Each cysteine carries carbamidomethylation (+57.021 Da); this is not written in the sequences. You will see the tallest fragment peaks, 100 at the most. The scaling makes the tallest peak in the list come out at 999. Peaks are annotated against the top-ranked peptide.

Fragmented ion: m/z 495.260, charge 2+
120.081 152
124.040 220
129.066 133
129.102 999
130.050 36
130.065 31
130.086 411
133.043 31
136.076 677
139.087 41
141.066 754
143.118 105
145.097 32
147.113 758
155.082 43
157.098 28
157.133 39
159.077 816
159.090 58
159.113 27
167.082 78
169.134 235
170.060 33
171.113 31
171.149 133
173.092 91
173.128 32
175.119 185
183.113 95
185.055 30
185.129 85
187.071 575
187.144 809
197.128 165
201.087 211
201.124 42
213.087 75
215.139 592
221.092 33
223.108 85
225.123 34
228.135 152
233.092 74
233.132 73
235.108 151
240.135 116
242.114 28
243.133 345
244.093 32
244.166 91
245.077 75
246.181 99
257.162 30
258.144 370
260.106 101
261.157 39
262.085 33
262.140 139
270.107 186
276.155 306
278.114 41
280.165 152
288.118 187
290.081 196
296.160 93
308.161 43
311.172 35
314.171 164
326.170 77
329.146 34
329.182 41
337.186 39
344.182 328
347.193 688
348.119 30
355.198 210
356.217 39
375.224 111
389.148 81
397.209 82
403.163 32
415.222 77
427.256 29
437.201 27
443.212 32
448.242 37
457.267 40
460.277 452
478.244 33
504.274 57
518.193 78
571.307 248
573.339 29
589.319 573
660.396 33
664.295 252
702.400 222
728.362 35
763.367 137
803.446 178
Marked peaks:
147.113,y1 +K
276.155,y2 +E
347.193,y3 +A
460.277,y4 +I
589.319,y5 +E
702.400,y6 +I
803.446,y7 +T
187.071,b2 +GE
288.118,b3 +T
129.102,y1-H2O
130.086,y1-NH3
258.144,y2-H2O
329.182,y3-H2O
571.307,y5-H2O
270.107,b3-H2O
159.077,a2
296.160,internal-EIA-H2O
314.171,internal-EIA
326.170,internal-ETI-H2O
344.182,internal-ETI
356.217,internal-IEI
427.256,internal-IEIA
443.212,internal-EIAE
457.267,internal-TIEI
Likeliest peptide: GETIEIAEK, probability 99%
Mods: none
Monoisotopic mass: 988.5077 Da
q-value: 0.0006
Source protein: Peptidase, M20/M25/M40 family (TDE_0068, Q73RM0)
Residues: 196-204
Probably mixed in: GAVVCELDK, charge 2, m/z 495.75; its peaks: b2 129.066, b3 228.135, y2 262.140, y3 375.224, y5 664.295, y6 763.367

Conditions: The sample was taken from Treponema denticola ATCC 35405. Conditions of this sample: strain: ATCC 35405. The protein sample was treated with trypsin for digestion. The mass spectrometer was Q Exactive.